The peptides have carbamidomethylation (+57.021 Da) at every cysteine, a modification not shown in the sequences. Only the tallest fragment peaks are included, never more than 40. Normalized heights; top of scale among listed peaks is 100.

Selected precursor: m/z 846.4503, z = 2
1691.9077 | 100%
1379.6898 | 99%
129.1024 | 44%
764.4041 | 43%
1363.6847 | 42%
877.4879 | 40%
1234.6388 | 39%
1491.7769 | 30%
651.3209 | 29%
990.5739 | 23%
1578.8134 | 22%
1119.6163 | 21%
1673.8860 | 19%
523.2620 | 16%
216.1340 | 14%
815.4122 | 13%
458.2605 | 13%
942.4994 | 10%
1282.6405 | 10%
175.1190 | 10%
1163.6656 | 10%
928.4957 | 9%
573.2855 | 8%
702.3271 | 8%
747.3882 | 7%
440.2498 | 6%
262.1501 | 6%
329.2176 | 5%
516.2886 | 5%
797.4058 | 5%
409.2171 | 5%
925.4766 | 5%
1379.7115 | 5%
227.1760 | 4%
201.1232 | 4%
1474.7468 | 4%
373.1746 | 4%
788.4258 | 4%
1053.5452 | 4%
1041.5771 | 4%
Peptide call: LSKEDELLLQNFSR
Estimated confidence: very high, 99%
Also possible: -
Modifications: none | Formula: C74H122N20O25 | Calculated monoisotopic mass: 1690.8890 Da | Precursor neutral mass: 1690.886 Da
Labelled peaks: y6 (764.4041), y11 (1363.6847), y7 (877.4879), y10 (1234.6388), y12 (1491.7769), y5 (651.3209), y8 (990.5739), y13 (1578.8134), y9 (1119.6163), y4 (523.2620), SK internal (216.1340), b7 (815.4122), b4 (458.2605), y1 (175.1190), b8 (928.4957), b5 (573.2855), b6 (702.3271), b4-H2O (440.2498), y2 (262.1501), b3 (329.2176), b7-H2O (797.4058), y3 (409.2171), LL internal (227.1760), b2 (201.1232), y12-NH3 (1474.7468), b9 (1041.5771)

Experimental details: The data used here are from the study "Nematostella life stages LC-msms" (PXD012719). Sample source (organism): Nematostella vectensis. The proteins underwent trypsin digestion. MS instrument: Q Exactive. Fragment peaks have been charge-reduced to 1+ wherever their charge could be determined.